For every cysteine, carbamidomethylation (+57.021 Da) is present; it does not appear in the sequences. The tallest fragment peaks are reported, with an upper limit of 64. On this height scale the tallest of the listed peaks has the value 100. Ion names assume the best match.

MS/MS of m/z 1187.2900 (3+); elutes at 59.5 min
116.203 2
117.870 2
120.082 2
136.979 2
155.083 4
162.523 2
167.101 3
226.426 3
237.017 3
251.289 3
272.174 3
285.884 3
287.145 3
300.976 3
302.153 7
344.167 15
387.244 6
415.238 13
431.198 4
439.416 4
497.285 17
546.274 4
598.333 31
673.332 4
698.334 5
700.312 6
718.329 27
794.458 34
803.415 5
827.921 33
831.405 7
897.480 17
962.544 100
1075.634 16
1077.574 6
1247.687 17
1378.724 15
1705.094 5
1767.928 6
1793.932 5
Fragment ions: 272.174: y_2 | 497.285: y_4 | 598.333: y_5 | 794.458: y_7 | 962.544: y_9 | 1075.634: y_10 | 1247.687: y_12 | 1378.724: y_13 | 287.145: b_2 | 344.167: b_3 | 431.198: b_4 | 827.921: b_16++ | 1767.928: b_17 | 155.083: int PG | 302.153: int PGF | 415.238: int FLPG | 546.274: int PGFLM | 120.082: imm F
Assignment: (+42.01)-MLGSPTSPKPGVNAQFLPGFLMGDLPAPVTPQPR
Certainty: probable, 90%
Molecular formula: C162H255N41O45S2 | Monoisotopic mass: 3558.8367 Da | Error: +3.2 ppm | Share of listed intensity explained: 72% | Cleavages seen: 13 of 33 | Protein match: Nucleoporin NUP35 (NUP35, Q8NFH5) | Species: Homo sapiens | Precursor neutral mass: 3558.848 Da | Residues the ladder does not order: M1-L2, P5-F16, P18-L21, G23-D24, P26-A27, P28-V29, P31-Q32, P33-R34

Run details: Biological source: Homo sapiens. MS/MS fragmentation: HCD.